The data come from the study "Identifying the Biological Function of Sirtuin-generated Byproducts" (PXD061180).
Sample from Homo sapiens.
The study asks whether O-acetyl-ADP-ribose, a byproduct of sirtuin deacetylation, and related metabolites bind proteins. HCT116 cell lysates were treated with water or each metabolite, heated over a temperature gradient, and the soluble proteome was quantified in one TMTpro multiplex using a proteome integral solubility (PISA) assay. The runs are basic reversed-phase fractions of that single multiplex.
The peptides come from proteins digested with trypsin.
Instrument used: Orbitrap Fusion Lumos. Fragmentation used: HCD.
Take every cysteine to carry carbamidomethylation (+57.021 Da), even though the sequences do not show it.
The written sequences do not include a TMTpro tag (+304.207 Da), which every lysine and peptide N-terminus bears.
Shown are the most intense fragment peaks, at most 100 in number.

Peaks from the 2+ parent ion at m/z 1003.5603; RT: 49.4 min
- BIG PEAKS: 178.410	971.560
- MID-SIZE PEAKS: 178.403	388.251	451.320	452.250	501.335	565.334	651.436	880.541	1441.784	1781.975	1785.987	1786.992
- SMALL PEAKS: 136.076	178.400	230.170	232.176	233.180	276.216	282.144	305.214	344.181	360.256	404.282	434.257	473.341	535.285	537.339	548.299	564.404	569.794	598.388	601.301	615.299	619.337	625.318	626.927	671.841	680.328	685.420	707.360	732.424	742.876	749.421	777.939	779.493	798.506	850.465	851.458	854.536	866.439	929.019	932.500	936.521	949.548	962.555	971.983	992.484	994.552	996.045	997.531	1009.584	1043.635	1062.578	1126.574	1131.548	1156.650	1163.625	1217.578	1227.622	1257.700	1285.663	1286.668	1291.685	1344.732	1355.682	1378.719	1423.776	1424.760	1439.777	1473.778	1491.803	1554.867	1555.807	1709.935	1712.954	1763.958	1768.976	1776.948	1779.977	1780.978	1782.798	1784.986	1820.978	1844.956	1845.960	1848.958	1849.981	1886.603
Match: M[Oxidation]LPSTFETQSLK [near certain]
Mods: oxidation on M1 | Elemental formula: C77[13C]14H150N16[15N]4O27S | Calculated mass: 2005.1051 Da | Intensity explained: 43% | Species: Homo sapiens | Order not shown by the fragments: none
Peak identities: y1 451.320; y2 564.404; y3 651.436; y4 779.493; y5 880.541; y6 1009.584; y7 1156.650; y8 1257.700; y9 1344.732; y10 1441.784; y11 1554.867; y11^2 777.939; b1 452.250; b2 565.334; b4 749.421; b5 850.465; b6 997.531; b7 1126.574; b8 1227.622; b9 1355.682; b11 1555.807; y10-H2O 1423.776; y10-NH3 1424.760; b2-CH4SO 501.335; b3-CH4SO 598.388; b4-CH4SO 685.420; b7-CH4SO 1062.578; b8-CH4SO 1163.625; b9-CH4SO 1291.685; b10-CH4SO 1378.719; b11-CH4SO 1491.803; a2 537.339; parent-CH4SO^2 971.560; parent-H2O^2 994.552; whole tag 305.214